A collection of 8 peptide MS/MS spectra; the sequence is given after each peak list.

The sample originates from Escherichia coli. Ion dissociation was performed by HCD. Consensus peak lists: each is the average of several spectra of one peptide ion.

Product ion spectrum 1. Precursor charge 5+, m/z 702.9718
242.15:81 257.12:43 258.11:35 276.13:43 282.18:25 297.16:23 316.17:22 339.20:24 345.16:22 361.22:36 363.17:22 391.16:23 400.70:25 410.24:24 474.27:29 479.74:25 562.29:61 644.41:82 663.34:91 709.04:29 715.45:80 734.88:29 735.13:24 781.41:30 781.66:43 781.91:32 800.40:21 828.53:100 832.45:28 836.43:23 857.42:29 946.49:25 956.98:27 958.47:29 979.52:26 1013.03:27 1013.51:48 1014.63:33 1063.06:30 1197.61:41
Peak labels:
| m/z | ion |
|---|---|
| 562.29 | y_5+ |
| 663.34 | y_6+ +T |
| 800.40 | y_7+ +H |
| 400.70 | y_7++ |
| 857.42 | y_8+ +G |
| 958.47 | y_9+ +T |
| 479.74 | y_9++ |
| 1013.03 | y_19++ |
| 946.49 | y_27+++ |
| 242.15 | b_3+ +LGA |
| 276.13 | internal-GAF |
| 363.17 | internal-GAFS |
Rank 1: LGAFSVVEGKADNVVLENGGRLDVLTGHTATNTR (0.90)
Elemental formula: C150H248N46O51 | From protein: Antigen 43 (flu, P39180) | Order not fixed by the main ion series: L1-A3, F4-V7, E8-V15, L16-L25, A30-R34

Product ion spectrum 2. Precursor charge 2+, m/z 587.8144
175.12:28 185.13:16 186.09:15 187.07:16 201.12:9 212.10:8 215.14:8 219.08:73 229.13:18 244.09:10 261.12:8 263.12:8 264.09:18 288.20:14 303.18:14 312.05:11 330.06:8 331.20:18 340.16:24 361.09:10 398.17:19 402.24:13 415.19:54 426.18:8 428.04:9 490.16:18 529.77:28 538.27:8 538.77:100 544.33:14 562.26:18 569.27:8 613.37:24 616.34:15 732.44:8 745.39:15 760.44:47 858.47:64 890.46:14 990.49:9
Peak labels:
| m/z | ion |
|---|---|
| 261.12 | y_3+ +GQG |
| 415.19 | y_5+ +PG |
| 562.26 | y_6+ +F |
| 613.37 | b_6+ |
| 760.44 | b_7+ +F |
| 186.09 | y_2-H2O+ |
| 187.07 | y_2-NH3+ |
| 244.09 | y_3-NH3+ |
| 398.17 | y_5-NH3+ |
| 732.44 | a_7+ |
| 212.10 | internal-PGG |
| 340.16 | internal-PGGQ |
Rank 1: KLNSAVFPGGQG (0.90)
Elemental formula: C52H83N15O16 | From protein: Serine hydroxymethyltransferase (glyA, P0A825) | Order not fixed by the main ion series: K1-V6, P8-G9, G10-G12

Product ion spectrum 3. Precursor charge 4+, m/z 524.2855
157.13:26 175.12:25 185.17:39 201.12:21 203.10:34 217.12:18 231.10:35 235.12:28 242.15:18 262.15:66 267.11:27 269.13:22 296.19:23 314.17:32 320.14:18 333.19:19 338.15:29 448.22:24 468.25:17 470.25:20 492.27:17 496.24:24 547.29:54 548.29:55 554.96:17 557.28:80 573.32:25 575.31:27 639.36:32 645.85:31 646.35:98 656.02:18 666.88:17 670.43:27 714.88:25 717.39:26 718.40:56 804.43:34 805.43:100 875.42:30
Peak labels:
| m/z | ion |
|---|---|
| 175.12 | y_1+ +R |
| 333.19 | y_3+ +GT |
| 470.25 | y_4+ +H |
| 557.28 | y_5+ +S |
| 656.02 | y_17+++ |
| 492.27 | y_17++++ |
| 639.36 | b_11++ |
Rank 1: KHEVSRLDVVNFISHGTR (0.90)
Elemental formula: C91H148N30O27 | From protein: ATP-dependent Clp protease ATP-binding subunit ClpA (clpA, P0ABH9) | Order not fixed by the main ion series: H2-N11, F12-I13, G16-T17

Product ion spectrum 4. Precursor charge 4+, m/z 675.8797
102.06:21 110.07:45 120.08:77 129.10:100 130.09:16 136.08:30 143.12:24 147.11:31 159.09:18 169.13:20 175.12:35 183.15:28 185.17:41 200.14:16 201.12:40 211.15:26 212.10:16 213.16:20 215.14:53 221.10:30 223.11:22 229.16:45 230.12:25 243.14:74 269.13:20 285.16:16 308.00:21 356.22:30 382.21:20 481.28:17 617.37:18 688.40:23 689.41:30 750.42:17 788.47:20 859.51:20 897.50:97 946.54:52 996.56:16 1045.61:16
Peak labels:
| m/z | ion |
|---|---|
| 147.11 | y_1+ +K |
| 750.42 | y_6+ |
| 946.54 | y_8+ +PV |
| 1045.61 | y_9+ +V |
| 689.41 | b_6+ |
| 788.47 | b_7+ +V |
| 859.51 | b_8+ +A |
| 129.10 | y_1-H2O+ |
| 130.09 | y_1-NH3+ |
| 285.16 | internal-NIG |
| 120.08 | immonium F |
| 136.08 | immonium Y |
Rank 1: KYINIGVAVDTPN[Deamidated]GLVVPVFKDVNK (0.90)
Elemental formula: C125H202N30O36 | From protein: Dihydrolipoyllysine-residue acetyltransferase component of pyruvate dehydrogenase complex (aceF, P06959) | Order not fixed by the main ion series: K1-G6, V9-V16, P18-V19, F20-N24

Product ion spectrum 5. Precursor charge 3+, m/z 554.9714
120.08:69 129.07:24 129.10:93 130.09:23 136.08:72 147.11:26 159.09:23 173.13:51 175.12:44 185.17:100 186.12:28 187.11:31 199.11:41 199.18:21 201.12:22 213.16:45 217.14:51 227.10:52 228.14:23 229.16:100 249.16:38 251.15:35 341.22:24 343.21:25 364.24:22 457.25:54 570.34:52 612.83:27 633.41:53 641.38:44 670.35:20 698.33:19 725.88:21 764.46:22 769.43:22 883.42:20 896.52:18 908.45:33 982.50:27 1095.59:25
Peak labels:
| m/z | ion |
|---|---|
| 175.12 | y_1+ +R |
| 457.25 | y_4+ +NAP |
| 570.34 | y_5+ +I |
| 641.38 | y_6+ +A |
| 251.15 | b_2+ +LH |
| 364.24 | b_3+ +I |
| 633.41 | b_6+ +LGV |
| 764.46 | b_7+ +M |
Rank 1: LHILGVMEQ[Deamidated]AINAPR (0.98)
Elemental formula: C73H123N21O21S | From protein: Polyribonucleotide nucleotidyltransferase (pnp, P05055) | Order not fixed by the main ion series: L1-H2, L4-V6, E8-Q9, N12-P14

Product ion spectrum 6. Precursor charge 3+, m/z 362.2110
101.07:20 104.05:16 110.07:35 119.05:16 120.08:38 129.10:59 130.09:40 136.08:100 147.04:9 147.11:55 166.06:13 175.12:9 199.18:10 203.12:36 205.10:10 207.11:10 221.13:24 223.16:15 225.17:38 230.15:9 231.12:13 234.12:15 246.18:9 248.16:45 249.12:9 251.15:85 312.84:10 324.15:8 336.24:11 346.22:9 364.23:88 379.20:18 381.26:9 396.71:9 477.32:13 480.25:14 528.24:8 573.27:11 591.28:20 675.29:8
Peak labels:
| m/z | ion |
|---|---|
| 147.11 | y_1+ +K |
| 248.16 | y_2+ +T |
| 379.20 | y_3+ +M |
| 480.25 | y_4+ +T |
| 251.15 | b_2+ +LH |
| 364.23 | b_3+ +L |
| 477.32 | b_4+ +I |
| 129.10 | y_1-H2O+ |
| 130.09 | y_1-NH3+ |
| 230.15 | y_2-H2O+ |
| 591.28 | y_5-NH3+ |
| 346.22 | b_3-H2O+ |
| 223.16 | a_2+ |
| 336.24 | a_3+ |
| 101.07 | immonium Q |
| 104.05 | immonium M |
| 110.07 | immonium H |
Rank 1: LHLIQTMTK (0.99)
Elemental formula: C48H85N13O13S | From protein: Putative xanthine dehydrogenase FAD-binding subunit XdhB (xdhB, Q46800) | Order not fixed by the main ion series: L1-H2

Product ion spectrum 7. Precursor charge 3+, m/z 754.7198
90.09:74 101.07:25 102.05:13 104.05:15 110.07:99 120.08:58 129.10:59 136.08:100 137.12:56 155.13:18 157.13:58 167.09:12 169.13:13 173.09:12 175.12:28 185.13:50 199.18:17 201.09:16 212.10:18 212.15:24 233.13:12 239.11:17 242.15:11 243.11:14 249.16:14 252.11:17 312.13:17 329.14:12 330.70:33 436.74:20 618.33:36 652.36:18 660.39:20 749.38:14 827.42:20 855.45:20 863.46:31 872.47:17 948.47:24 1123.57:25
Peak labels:
| m/z | ion |
|---|---|
| 175.12 | y_1+ +R |
| 660.39 | y_5+ |
| 330.70 | y_5++ |
| 872.47 | y_7+ +PD |
| 436.74 | y_7++ |
| 618.33 | y_10++ +VYT |
| 749.38 | y_12++ +FD |
| 827.42 | y_14++ +GV |
| 948.47 | y_16++ +NQ |
| 855.45 | y_7-NH3+ |
| 239.11 | internal-TH |
| 243.11 | internal-NQ |
| 252.11 | internal-HN |
| 101.07 | immonium Q |
| 110.07 | immonium H |
| 120.08 | immonium F |
| 136.08 | immonium Y |
Rank 1: KTHNQGVFDVYTPDILRCR (0.90)
Elemental formula: C99H156N30O29S | From protein: Formate acetyltransferase 1 (pflB, P09373) | Order not fixed by the main ion series: K1-H3, N4-Q5, G6-V7, F8-D9, V10-T12, P13-D14, I15-C18

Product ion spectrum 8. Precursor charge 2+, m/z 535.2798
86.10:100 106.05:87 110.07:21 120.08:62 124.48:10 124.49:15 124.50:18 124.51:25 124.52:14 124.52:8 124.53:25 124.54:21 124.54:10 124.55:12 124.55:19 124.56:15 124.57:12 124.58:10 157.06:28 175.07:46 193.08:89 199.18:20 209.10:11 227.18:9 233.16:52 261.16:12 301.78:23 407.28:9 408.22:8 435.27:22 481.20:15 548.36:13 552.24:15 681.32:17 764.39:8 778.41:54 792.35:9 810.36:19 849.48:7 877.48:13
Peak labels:
| m/z | ion |
|---|---|
| 106.05 | y_1+ +S |
| 193.08 | y_2+ +S |
| 227.18 | b_2+ +LL |
| 435.27 | b_4+ +AH |
| 548.36 | b_5+ +L |
| 778.41 | b_7+ +DD |
| 877.48 | b_8+ +V |
| 175.07 | y_2-H2O+ |
| 199.18 | a_2+ |
| 407.28 | a_4+ |
| 849.48 | a_8+ |
| 209.10 | internal-AH |
| 481.20 | internal-HLDD |
| 86.10 | immonium L/I |
| 110.07 | immonium H |
Rank 1: LLAHLDDVSS (0.99)
Elemental formula: C46H76N12O17 | Order not fixed by the main ion series: A3-H4